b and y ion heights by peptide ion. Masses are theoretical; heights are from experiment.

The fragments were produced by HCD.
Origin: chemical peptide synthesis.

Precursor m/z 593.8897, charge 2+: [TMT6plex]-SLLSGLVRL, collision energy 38
132.102/80 (y1+)
288.203/180 (y2+)
317.202/759 (b1+)
387.271/80 (y3+)
430.286/480 (b2+)
500.355/30 (y4+)
528.342/999 (b8++)
543.370/370 (b3+)
557.377/120 (y5+)
630.402/160 (b4+)
644.409/270 (y6+)
687.424/669 (b5+)
757.493/220 (y7+)
800.508/649 (b6+)
870.577/200 (y8+)
899.576/230 (b7+)

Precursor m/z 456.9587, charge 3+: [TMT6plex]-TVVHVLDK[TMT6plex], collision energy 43
331.218/330 (b1+)
333.710/150 (b4++)
376.276/490 (y1+)
430.286/879 (b2+)
491.303/230 (y2+)
529.355/999 (b3+)
604.387/240 (y3+)
666.414/60 (b4+)
703.455/60 (y4+)

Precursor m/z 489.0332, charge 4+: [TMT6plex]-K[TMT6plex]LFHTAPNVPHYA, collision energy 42
253.118/80 (y2+)
294.218/130 (b1++)
328.885/80 (b4+++)
350.760/410 (b2++)
362.567/100 (b5+++)
386.246/30 (b6+++)
390.177/120 (y3+)
399.201/20 (y7++)
418.597/10 (b7+++)
424.294/999 (b3++)
456.612/20 (b8+++)
487.230/170 (y4+)
492.823/270 (b4++)
543.347/110 (b5++)
578.866/130 (b6++)
586.298/10 (y5+)
587.428/50 (b1+)
684.414/50 (b8++)
700.341/10 (y6+)
700.512/30 (b2+)
797.394/10 (y7+)
847.581/40 (b3+)

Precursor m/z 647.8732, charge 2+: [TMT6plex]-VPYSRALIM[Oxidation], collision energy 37
166.053/103 (y1+)
279.137/69 (y2+)
329.239/999 (b1+)
416.748/172 (b5++)
452.266/69 (b6++)
508.808/258 (b7++)
565.350/258 (b8++)
589.355/121 (b3+)
676.387/69 (b4+)
706.392/17 (y6+)
869.455/17 (y7+)
903.525/413 (b6+)
966.508/482 (y8+)
1016.609/52 (b7+)

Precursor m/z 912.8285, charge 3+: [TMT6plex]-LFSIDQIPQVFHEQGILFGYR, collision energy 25
610.315/200 (y10++)
805.466/200 (b5+)
827.961/200 (b12++)
845.939/999 (y14++)
892.483/400 (b13++)
933.524/599 (b6+)
1046.608/799 (b7+)
1219.622/200 (y10+)
1366.690/200 (y11+)

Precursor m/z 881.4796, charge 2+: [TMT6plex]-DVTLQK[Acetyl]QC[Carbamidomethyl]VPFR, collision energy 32
175.119/320 (y1+)
322.187/30 (y2+)
345.197/999 (b1+)
419.240/649 (y3+)
444.266/480 (b2+)
478.784/190 (b6++)
518.309/130 (y4+)
542.814/40 (b7++)
545.313/440 (b3+)
622.829/90 (b8++)
658.397/350 (b4+)
678.339/130 (y5+)
786.456/420 (b5+)
806.398/180 (y6+)
956.561/190 (b6+)
976.503/270 (y7+)
1084.620/140 (b7+)
1104.562/280 (y8+)
1217.646/240 (y9+)
1244.651/170 (b8+)
1318.694/340 (y10+)
1343.719/160 (b9+)
1417.762/240 (y11+)
1587.840/30 (b11+)

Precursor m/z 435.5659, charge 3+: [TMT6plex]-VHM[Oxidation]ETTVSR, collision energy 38
175.119/230 (y1+)
231.637/10 (y4++)
233.652/689 (b2++)
262.151/200 (y2+)
307.170/220 (b3++)
329.239/819 (b1+)
361.219/240 (y3+)
371.691/110 (b4++)
422.215/20 (b5++)
462.267/519 (y4+)
466.298/999 (b2+)
488.729/20 (y8++)
563.315/599 (y5+)
613.333/10 (b3+)
692.357/280 (y6+)
839.393/10 (y7+)

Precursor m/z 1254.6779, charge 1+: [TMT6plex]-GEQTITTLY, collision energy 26
416.234/90 (b2+)
544.293/170 (b3+)
645.341/340 (b4+)
758.425/689 (b5+)
859.472/569 (b6+)
960.520/669 (b7+)
1073.604/999 (b8+)

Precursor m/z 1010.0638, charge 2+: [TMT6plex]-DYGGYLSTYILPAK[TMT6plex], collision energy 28
345.197/140 (b1+)
376.276/170 (y1+)
508.260/70 (b2+)
544.366/999 (y3+)
565.282/40 (b3+)
622.303/30 (b4+)
657.450/280 (y4+)
770.534/90 (y5+)
785.367/120 (b5+)
898.451/180 (b6+)
933.597/110 (y6+)
985.483/80 (b7+)
1034.645/60 (y7+)
1121.677/120 (y8+)
1249.594/130 (b9+)
1362.678/200 (b10+)
1454.846/40 (y11+)
1475.762/280 (b11+)

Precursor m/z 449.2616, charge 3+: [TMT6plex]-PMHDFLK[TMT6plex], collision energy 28
298.165/250 (b3++)
355.678/999 (b4++)
376.276/450 (y1+)
429.212/270 (b5++)
444.761/40 (y5++)
458.263/340 (b2+)
485.755/40 (b6++)
489.360/450 (y2+)
595.322/90 (b3+)
636.428/240 (y3+)
710.349/70 (b4+)
751.455/150 (y4+)
857.418/10 (b5+)